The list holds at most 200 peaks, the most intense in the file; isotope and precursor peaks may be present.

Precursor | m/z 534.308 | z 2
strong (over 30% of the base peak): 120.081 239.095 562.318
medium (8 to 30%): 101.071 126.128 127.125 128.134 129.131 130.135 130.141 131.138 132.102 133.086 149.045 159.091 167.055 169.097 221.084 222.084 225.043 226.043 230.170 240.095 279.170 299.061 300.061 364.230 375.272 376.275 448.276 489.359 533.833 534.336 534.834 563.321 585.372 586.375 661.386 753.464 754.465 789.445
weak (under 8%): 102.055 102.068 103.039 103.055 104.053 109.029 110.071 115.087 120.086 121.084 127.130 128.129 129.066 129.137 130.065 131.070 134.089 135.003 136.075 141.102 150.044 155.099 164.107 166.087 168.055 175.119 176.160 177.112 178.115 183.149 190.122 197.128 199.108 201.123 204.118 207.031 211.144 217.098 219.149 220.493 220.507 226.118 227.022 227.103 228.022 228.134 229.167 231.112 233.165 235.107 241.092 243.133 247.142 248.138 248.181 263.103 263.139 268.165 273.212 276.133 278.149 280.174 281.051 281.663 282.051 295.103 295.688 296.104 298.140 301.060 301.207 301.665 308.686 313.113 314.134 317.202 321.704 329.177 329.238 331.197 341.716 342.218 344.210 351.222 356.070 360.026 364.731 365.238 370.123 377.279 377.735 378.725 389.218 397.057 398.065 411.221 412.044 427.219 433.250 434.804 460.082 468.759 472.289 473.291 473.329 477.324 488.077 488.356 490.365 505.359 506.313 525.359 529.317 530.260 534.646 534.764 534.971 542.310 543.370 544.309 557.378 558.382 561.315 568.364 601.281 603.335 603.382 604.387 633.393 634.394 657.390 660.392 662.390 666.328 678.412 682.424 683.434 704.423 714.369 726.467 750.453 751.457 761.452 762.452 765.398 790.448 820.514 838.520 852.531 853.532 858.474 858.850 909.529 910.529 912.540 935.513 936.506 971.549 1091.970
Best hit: (tmt)-AFNVQFL
Match confidence: high, 98%
Other candidates: none in contention
Calculated mass: 1066.6014 Da
Intensity explained: 37%
Bond coverage: 6 of 6
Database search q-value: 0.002
Organism: Oceanidesulfovibrio marinus
Termini: one end was not made by the enzyme
Assignments: imm Q at 101.071, imm F at 120.081, imm F isotope at 121.084, reporter at 126.128, reporter at 127.125, reporter at 127.130, reporter at 128.129, reporter at 128.134, reporter at 129.131, reporter at 129.137, reporter at 130.135, reporter at 130.141, reporter at 131.138, y1 at 132.102, whole tag at 230.170, a1 at 273.212, y2 at 279.170, y2 isotope at 280.174, b1 at 301.207, y3-H2O at 389.218, b2 at 448.276, b3-H2O at 544.309, b3 at 562.318, b3 isotope at 563.321, a4 at 633.393, a4 isotope at 634.394, b4 at 661.386, b4 isotope at 662.390, a5 at 761.452, a5 isotope at 762.452, b5 at 789.445, b5 isotope at 790.448, b6 at 936.506

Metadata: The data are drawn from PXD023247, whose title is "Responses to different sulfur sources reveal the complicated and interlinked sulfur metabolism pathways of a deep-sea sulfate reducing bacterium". Organism(s): Oceanidesulfovibrio marinus. Sample details: run type: fraction series; strain: CS1; material: cells. Proteolysis was carried out with trypsin. The peptide ions were fragmented by HCD; the mass spectrometer was Q Exactive Plus.